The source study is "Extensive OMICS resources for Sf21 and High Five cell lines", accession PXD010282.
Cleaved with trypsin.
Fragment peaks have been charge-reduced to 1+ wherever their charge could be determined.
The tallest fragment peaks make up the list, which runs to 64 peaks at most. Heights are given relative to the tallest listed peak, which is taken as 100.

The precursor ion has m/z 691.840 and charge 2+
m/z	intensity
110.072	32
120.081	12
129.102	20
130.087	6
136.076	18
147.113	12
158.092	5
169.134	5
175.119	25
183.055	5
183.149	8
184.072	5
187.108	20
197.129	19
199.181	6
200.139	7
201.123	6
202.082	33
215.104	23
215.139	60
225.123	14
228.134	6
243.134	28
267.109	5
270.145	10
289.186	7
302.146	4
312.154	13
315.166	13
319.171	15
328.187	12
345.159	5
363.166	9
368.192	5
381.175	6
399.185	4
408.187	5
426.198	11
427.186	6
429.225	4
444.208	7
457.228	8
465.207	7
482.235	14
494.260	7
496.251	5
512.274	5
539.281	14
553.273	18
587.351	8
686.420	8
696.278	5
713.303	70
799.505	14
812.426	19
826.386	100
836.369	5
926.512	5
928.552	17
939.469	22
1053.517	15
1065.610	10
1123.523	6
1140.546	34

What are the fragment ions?
ion	m/z
y1	175.119
y3	319.171
y4	482.235
y5	553.273
y6	713.303
y7	826.386
y8	939.469
y9	1053.517
y10	1140.546
b2	243.134
b4	444.208
y1-NH3	158.092
y3-NH3	302.146
y4-NH3	465.207
y6-NH3	696.278
y10-NH3	1123.523
b2-H2O	225.123
b3-H2O	312.154
b4-H2O	426.198
b4-NH3	427.186
b5-H2O	539.281
a2	215.139
internal SN-H2O	184.072
internal NI-CO	200.139
internal LS	201.123
internal SN	202.082
internal NI	228.134
internal LSN	315.166
internal IC(+57.02)A	345.159
imm. Y	136.076

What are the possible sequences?
  ELSNIIC(+57.02)AYGSR: 99%

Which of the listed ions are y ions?
y1, y3, y4, y5, y6, y7, y8, y9 and y10.

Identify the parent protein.
Exportin-7-B (LOC118278505, A0A9R0E7E1, Spodoptera frugiperda), residues 790 to 801 (shared; other genes: 2).

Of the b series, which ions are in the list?
b2 and b4.